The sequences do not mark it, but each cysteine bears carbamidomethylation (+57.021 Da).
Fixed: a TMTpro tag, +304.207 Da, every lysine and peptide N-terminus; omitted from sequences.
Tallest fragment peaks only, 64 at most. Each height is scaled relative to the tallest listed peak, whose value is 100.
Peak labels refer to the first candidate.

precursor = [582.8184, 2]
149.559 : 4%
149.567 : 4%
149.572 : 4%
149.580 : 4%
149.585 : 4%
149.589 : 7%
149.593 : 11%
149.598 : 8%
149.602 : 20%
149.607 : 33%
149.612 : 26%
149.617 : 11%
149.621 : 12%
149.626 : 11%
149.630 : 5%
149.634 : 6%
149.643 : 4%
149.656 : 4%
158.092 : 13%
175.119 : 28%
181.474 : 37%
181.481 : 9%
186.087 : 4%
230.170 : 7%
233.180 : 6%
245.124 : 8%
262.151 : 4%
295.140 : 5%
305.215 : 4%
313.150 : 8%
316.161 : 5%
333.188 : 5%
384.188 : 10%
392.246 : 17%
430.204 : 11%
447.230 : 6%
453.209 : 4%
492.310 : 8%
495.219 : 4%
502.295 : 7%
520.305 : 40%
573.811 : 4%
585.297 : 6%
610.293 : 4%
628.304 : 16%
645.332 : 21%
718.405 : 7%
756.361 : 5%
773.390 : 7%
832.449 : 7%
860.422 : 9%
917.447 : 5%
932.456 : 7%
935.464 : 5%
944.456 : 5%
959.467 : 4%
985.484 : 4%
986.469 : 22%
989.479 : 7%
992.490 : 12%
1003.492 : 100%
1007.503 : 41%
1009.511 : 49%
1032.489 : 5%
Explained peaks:
- b2, 520.305
- y1, 175.119
- y6, 645.332
- b1, 392.246
- y6-NH3, 628.304
- y1-NH3, 158.092
- y4-NH3, 430.204
- int(PTNA), 384.188
- a2, 492.310
- int(PTN), 313.150
- y2-NH3, 245.124
- b5, 832.449
- b2-H2O, 502.295
- b4, 718.405
- y7, 773.390
- y4, 447.230
- y3, 333.188
- y3-NH3, 316.161
- y7-NH3, 756.361
- int(PTN-H2O), 295.140
- whole tag, 305.215
- y2, 262.151
- prec-H2O++, 573.811
Match: SQPTNASR
Assignment confidence: 99%
Mods: only the fixed ones
Elemental formula: C41[13C]7H82N14[15N]2O17
Calculated mass: 1163.6219 Da
Mass error: +0.3 ppm
Explained intensity: 31%
Stretches of unproven order: P3-T4

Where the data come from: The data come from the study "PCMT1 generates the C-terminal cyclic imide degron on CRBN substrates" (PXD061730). Organisms in this study: Homo sapiens and Mus musculus. Proteolysis: trypsin. Spectra were acquired by HCD fragmentation; the instrument was Orbitrap Eclipse.